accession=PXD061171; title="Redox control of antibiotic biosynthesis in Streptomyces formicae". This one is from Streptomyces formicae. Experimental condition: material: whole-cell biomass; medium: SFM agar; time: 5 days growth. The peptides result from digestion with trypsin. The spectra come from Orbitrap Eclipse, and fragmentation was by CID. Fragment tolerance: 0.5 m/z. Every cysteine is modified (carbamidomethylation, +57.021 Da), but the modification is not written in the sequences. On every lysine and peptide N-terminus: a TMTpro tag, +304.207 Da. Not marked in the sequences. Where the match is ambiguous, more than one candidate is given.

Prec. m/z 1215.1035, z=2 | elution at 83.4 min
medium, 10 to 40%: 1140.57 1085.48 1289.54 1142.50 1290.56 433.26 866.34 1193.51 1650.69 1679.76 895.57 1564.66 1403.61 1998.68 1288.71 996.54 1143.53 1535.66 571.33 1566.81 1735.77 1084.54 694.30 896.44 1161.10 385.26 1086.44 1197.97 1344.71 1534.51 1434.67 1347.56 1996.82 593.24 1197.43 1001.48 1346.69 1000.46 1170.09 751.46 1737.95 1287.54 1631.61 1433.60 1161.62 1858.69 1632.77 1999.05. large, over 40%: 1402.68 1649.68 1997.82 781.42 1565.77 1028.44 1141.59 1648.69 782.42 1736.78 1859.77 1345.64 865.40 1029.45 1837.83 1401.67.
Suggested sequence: QCTGNYGGFGSTNPLWIPR
ID confidence: 99%
Could also be: none found
PTMs: only the fixed ones
Elemental formula: C102[13C]7H162N28[15N]2O31S
Monoisotopic mass: 2428.1919 Da
Error: +0.2 ppm
Source protein: Lysozyme (KY5_5424c, A0A291QFQ6)
Neutral mass: 2428.192 Da
Order not shown by the fragments: G10-S11, P14-L15, I17-R19
Fragment ions: y3 at 385.26, b1 at 433.26, y4 at 571.33, b2 at 593.24, b3 at 694.30, b4 at 751.46, y6 at 781.42, b5 at 865.40, y7 at 895.57, y7 M+1 at 896.44, y8 at 996.54, a6 at 1000.46, b6 at 1028.44, b6 M+1 at 1029.45, b7 at 1085.48, b7 M+1 at 1086.44, y10 at 1140.57, y11 at 1287.54, b9 at 1289.54, b9 M+1 at 1290.56, y12 at 1344.71, y13 at 1401.67, b11 at 1433.60, y14 at 1564.66, b13-NH3 at 1631.61, b13-NH3 M+1 at 1632.77, b13 at 1648.69, y16 at 1735.77, b15 at 1858.69, y18 at 1996.82